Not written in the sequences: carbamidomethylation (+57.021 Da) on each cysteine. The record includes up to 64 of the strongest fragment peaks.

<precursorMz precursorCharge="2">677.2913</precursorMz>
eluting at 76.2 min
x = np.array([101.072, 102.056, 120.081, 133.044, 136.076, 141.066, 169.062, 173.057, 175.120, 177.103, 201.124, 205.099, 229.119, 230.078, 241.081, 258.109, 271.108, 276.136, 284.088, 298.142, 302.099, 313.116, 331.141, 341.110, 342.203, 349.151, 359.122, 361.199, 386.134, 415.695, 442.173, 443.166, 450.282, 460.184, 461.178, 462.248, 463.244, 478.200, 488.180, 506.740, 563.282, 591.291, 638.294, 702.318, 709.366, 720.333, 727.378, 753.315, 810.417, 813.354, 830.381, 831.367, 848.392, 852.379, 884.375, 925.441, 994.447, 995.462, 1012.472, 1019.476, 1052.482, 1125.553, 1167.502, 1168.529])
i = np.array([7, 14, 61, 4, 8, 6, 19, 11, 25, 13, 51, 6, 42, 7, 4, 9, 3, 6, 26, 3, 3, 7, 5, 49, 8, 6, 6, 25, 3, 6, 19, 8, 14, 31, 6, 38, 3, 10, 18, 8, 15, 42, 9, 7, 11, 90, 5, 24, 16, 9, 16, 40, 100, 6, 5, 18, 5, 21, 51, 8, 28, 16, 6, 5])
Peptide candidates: {"EGN[+0.9840]GFQEETWR": "99%"}
Mods: deamidation on N3
Elemental formula: C58H80N16O22
Precursor mass error: +3.5 ppm
Intensity explained: 61%
Bond coverage: 9 of 10
Precursor neutral mass: 1352.568 Da
Peak assignments: 175.120 y1, 361.199 y2, 462.248 y3, 591.291 y4, 720.333 y5, 848.392 y6, 995.462 y7, 1052.482 y8, 1167.502 y9, 302.099 b3, 359.122 b4, 702.318 y5-H2O, 830.381 y6-H2O, 831.367 y6-NH3, 415.695 y6-H2O 2+, 169.062 b2-H2O, 284.088 b3-H2O, 341.110 b4-H2O, 488.180 b5-H2O, 102.056 a1, 173.057 internal-GN[+0.9840], 177.103 internal-GF-CO, 205.099 internal-GF, 230.078 internal-GN[+0.9840]G, 258.109 internal-QE, 276.136 internal-FQ, 101.072 Imm-Q, 120.081 Imm-F

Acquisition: The sample was prepared from Homo sapiens. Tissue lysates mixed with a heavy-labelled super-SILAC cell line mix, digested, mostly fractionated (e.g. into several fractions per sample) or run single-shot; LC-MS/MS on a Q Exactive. The sample: material: cell line. The peptides result from digestion with trypsin. Fragmentation mode: HCD.